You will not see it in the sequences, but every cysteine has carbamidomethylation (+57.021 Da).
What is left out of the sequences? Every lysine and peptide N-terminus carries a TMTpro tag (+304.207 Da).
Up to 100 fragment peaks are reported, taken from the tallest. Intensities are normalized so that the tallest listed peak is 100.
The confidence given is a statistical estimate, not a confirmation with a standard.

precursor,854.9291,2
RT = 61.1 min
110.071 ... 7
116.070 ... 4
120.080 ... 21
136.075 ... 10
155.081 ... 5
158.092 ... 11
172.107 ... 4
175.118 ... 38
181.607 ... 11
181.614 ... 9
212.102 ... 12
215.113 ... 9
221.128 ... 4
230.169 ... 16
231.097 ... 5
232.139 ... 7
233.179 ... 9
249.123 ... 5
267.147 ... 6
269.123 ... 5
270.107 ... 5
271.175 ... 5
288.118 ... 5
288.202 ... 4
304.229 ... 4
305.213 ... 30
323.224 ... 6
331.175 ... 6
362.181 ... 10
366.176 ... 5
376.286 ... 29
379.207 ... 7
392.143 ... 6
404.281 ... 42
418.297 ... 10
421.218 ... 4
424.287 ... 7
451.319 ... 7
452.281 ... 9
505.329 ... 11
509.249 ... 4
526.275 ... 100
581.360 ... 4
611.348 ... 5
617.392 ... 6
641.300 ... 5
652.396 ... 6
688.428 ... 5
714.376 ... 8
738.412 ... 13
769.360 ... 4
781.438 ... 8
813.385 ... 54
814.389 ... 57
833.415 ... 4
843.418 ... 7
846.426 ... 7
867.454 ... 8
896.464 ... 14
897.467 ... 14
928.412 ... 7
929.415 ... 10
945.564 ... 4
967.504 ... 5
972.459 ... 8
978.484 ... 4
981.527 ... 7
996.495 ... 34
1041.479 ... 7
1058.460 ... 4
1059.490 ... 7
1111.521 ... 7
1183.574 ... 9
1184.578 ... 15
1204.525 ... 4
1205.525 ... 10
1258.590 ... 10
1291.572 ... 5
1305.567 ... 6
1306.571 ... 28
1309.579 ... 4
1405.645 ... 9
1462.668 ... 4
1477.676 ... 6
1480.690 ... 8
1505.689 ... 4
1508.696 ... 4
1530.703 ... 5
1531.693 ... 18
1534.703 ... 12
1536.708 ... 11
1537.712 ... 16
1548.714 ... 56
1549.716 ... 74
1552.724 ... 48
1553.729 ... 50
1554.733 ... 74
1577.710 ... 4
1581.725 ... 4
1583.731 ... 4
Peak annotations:
120.080	F immonium
158.092	y1-NH3
175.118	y1
215.113	y2-NH3
232.139	y2
270.107	internal DAT-H2O
288.118	internal DAT
305.213	tag ion
362.181	y3-NH3
376.286	a1
379.207	y3
392.143	internal FED
404.281	b1
505.329	b2
509.249	y4-NH3
526.275	y4
641.300	y5
652.396	b3
781.438	b4
813.385	y7
896.464	b5
897.467	b5 isotope
928.412	y8
967.504	b6
1183.574	b8
1204.525	y10
1305.567	y11
Proposed sequence: VTFEDATDFFGR - 99%
Modifications: only the fixed ones | Elemental formula: C72[13C]7H114N16[15N]2O24 | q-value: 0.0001 | Source protein: Nuclear receptor 2C2-associated protein (NR2C2AP, Q86WQ0)

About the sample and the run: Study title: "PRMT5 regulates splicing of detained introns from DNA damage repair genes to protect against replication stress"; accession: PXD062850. Species of origin: Homo sapiens. Urea lysis, reduction and alkylation, chloroform-methanol precipitation, LysC/trypsin digestion, TMT labelling, basic pH reversed-phase fractionation (96 concatenated to 24, 12 analysed), LC-MS/MS on Orbitrap Eclipse. The proteins were cleaved with trypsin. Acquired on Orbitrap Eclipse with HCD.